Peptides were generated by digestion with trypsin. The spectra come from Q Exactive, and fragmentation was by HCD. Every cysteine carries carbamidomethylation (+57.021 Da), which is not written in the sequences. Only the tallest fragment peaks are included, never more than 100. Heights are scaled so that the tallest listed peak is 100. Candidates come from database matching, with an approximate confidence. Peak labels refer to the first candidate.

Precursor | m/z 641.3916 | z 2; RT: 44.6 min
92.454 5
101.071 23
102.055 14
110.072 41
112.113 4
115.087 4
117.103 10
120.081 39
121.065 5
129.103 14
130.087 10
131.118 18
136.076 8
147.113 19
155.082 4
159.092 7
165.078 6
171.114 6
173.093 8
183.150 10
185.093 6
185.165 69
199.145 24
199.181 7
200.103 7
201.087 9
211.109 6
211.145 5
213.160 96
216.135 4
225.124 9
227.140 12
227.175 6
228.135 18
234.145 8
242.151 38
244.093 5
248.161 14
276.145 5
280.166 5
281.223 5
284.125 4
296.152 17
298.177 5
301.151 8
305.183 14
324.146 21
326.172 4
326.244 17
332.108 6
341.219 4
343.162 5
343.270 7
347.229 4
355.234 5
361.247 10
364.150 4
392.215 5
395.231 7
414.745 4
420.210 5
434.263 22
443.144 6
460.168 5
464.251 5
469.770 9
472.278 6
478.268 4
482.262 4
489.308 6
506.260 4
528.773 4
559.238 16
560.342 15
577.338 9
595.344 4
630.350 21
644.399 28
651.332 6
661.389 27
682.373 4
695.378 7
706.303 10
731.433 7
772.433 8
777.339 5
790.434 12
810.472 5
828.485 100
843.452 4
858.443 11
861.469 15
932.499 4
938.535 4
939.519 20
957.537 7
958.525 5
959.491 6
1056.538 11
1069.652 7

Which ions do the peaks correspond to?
[(147.113, "y1"), (234.145, "y2"), (347.229, "y3"), (434.263, "y4"), (644.399, "y6"), (731.433, "y7"), (828.485, "y8"), (414.745, "y8 2+"), (213.160, "b2"), (326.244, "b3"), (129.103, "y1-H2O"), (130.087, "y1-NH3"), (216.135, "y2-H2O"), (810.472, "y8-H2O"), (938.535, "y9-H2O"), (939.519, "y9-NH3"), (469.770, "y9-H2O 2+"), (185.165, "a2"), (280.166, "int(SPI-H2O)"), (298.177, "int(SPI)"), (355.234, "int(LLQ)"), (395.231, "int(PSPI)"), (482.262, "int(PSPIS)"), (595.344, "int(PSPISL)"), (101.071, "imm(Q)")]

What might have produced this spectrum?
  VLLQPSPISLSK	high, 99%

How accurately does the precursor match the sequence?
The calculated m/z comes out at 641.3925, for an error of -1.4 ppm.

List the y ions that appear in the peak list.
y1, y2, y3, y4, y6, y7 and y8.

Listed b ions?
b2 and b3.